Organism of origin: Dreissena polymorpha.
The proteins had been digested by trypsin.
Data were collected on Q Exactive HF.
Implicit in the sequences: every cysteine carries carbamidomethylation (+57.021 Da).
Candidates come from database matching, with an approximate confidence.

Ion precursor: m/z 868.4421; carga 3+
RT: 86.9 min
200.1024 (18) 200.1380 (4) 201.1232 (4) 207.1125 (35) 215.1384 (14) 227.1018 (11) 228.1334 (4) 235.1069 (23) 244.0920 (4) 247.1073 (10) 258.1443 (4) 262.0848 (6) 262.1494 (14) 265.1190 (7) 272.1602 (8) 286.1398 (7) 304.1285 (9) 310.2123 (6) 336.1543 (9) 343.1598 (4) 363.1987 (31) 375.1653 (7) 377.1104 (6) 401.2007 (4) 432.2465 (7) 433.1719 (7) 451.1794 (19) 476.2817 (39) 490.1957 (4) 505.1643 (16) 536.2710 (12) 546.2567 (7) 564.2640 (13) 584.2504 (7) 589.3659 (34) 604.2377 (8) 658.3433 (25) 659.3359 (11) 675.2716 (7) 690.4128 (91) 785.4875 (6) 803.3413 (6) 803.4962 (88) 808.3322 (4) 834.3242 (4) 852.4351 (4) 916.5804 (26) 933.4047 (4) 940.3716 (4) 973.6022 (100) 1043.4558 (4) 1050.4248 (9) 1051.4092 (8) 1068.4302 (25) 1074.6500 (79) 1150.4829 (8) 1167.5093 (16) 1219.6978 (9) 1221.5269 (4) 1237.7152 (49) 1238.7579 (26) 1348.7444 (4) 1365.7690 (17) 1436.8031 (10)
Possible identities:
1. AYTDINM(ox)DQVAQYTGILTLITSR | almost certain, 99%
PTMs: oxidation on M7
Chemical formula: C113H183N29O39S
Mass error: +3.7 ppm
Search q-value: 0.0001
Protein: Uncharacterized protein (DPMN_187041, A0A9D4I8P9)
Protein positions: 463-485
Taxon: Dreissena polymorpha
Stretches of unproven order: A1-Y2, N6-D8, S22-R23
Peak assignments: 200.1024: int AQ; 200.1380: int IN-CO; 207.1125: a2+; 215.1384: int LT; 228.1334: int IN; 235.1069: b2+; 244.0920: int DQ; 247.1073: int YT-H2O; 262.0848: int NM(ox); 262.1494: y2+; 265.1190: int YT; 272.1602: int TGI; 336.1543: b3+; 343.1598: int DIN; 363.1987: y3+; 377.1104: int NM(ox)D; 433.1719: b4-H2O+; 451.1794: b4+; 476.2817: y4+; 490.1957: int DINM(ox); 536.2710: a5+; 546.2567: b5-H2O+; 564.2640: b5+; 589.3659: y5+; 690.4128: y6+; 785.4875: y7-H2O+; 803.4962: y7+; 916.5804: y8+; 940.3716: b8+; 973.6022: y9+; 1050.4248: b9-H2O+; 1051.4092: b9-NH3+; 1068.4302: b9+; 1074.6500: y10+; 1219.6978: y11-H2O+; 1237.7152: y11+; 1348.7444: y12-NH3+; 1365.7690: y12+; 1436.8031: y13+